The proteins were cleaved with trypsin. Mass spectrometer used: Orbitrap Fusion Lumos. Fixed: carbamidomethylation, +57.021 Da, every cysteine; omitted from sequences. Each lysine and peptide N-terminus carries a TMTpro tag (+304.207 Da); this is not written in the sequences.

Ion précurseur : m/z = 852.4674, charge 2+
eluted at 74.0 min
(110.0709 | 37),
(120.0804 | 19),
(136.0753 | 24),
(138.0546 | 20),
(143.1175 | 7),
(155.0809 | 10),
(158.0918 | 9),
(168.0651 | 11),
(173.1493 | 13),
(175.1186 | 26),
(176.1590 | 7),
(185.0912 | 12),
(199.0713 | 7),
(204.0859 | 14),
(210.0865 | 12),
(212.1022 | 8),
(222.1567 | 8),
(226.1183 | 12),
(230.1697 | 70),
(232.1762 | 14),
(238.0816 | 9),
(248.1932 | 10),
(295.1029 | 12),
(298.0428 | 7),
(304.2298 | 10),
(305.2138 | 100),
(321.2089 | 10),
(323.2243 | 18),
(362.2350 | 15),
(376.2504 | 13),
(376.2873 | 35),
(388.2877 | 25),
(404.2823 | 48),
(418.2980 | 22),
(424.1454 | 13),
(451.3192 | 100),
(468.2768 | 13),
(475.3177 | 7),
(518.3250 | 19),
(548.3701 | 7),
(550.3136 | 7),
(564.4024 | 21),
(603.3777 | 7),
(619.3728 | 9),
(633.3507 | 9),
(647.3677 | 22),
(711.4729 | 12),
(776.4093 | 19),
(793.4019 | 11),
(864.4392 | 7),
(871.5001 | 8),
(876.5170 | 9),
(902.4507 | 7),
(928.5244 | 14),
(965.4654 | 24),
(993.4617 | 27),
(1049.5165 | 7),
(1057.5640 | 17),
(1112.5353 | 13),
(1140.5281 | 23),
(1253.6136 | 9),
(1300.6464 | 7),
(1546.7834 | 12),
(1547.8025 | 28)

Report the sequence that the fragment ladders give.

For the precursor at m/z 852.4674 in charge state 2+, the neutral mass is 1702.920 Da.

y ladder, read from the C-terminal end, beginning with water plus a proton (19.018):
y1 451.3192: +432.3014 = K(+304.21)
y2 564.4024: +113.0832 = L/I
y3 711.4729: +147.0705 = F
y4 871.5001: +160.0272 = C(+57.02)
y5 928.5244: +57.0243 = G
y6 1057.5640: +129.0396 = E
y8 1300.6464: +243.0824 = maybe D + Q, or E + N, or G + W; order not shown
From the end of the y ladder to the whole peptide (MH+): 403.28 = V with the terminal +304.21

b-ion series, N-terminus onward, starting at 1.007 (a proton):
b1 404.2823: +403.2750 = V with the terminal +304.21
b2 518.3250: +114.0427 = N
b3 647.3677: +129.0427 = E
b4 776.4093: +129.0416 = E
b6 993.4617: +217.0524 = maybe C(+57.02) + G; order not shown
b7 1140.5281: +147.0664 = F
b8 1253.6136: +113.0855 = L/I
The last b ion falls 432.30 short of MH+ minus water, which corresponds to K(+304.21)

Spectrum assigned to VNEEGCFIK (calc. 1702.921 Da). Note that the steps do not separate L from I.

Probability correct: 0.99
Ions assigned: {"451.32": "y_1+", "564.40": "y_2+", "711.47": "y_3+", "871.50": "y_4+", "928.52": "y_5+", "1057.56": "y_6+", "1300.65": "y_8+", "404.28": "b_1+", "518.33": "b_2+", "647.37": "b_3+", "776.41": "b_4+", "993.46": "b_6+", "1140.53": "b_7+", "1253.61": "b_8+", "376.29": "a_1+", "619.37": "a_3+", "965.47": "a_6+", "1112.54": "a_7+", "120.08": "immonium F", "305.21": "whole tag"}